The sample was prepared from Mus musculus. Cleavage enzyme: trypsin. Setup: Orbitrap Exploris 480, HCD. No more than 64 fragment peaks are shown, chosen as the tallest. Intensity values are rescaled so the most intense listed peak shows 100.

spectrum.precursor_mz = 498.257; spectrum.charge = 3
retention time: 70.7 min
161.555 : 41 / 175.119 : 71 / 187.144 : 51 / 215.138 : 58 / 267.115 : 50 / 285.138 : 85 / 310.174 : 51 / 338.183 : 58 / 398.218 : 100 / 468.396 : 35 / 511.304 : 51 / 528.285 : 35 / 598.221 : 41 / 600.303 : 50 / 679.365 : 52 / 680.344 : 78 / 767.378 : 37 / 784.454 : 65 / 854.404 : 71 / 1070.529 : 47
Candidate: HFIIQSSDNLYR
Confidence in the match: high, 99%
Not ruled out: none
Molecular formula: C67H101N19O20
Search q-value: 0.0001
From protein: Tyrosine-protein kinase Fes/Fps (Fes, P16879)
Position in protein: 503-514
Protein's organism: Mus musculus
Fragment matches: 398.218 b3, 285.138 b2, 680.344 y5, 175.119 y1, 854.404 y7, 338.183 y2, 511.304 b4, 767.378 y6